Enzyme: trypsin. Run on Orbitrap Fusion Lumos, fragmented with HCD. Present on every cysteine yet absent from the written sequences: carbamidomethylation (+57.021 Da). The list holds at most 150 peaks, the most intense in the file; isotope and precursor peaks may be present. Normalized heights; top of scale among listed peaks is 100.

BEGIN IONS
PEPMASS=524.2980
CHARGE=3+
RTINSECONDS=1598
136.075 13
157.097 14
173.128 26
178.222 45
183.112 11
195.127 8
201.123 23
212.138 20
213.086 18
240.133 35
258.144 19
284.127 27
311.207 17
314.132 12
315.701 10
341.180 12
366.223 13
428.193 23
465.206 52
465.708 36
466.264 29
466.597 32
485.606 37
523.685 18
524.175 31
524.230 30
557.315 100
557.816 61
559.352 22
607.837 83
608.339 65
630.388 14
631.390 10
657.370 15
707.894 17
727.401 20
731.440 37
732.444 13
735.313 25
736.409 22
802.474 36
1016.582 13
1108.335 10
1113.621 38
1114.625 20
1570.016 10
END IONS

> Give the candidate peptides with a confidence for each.
* VGTVTPDVATAVKNAK (secure, 99%)

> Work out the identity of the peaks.
mz,ion
559.352,y5
630.388,y6 +A
315.701,y6^2+
731.440,y7 +T
366.223,y7^2+
802.474,y8 +A
1016.582,y10 +DV
1113.621,y11 +P
557.315,y11^2+
607.837,y12^2+ +T
657.370,y13^2+ +V
707.894,y14^2+ +T
736.409,y15^2+ +G
157.097,b2 +VG
258.144,b3 +T
201.123,y2-17
727.401,y15-18^2+
240.133,b3-18
213.086,internal PD
314.132,internal TPD
557.816,y11^2+ isotope
608.339,y12^2+ isotope
631.390,y6 isotope
732.444,y7 isotope
1114.625,y11 isotope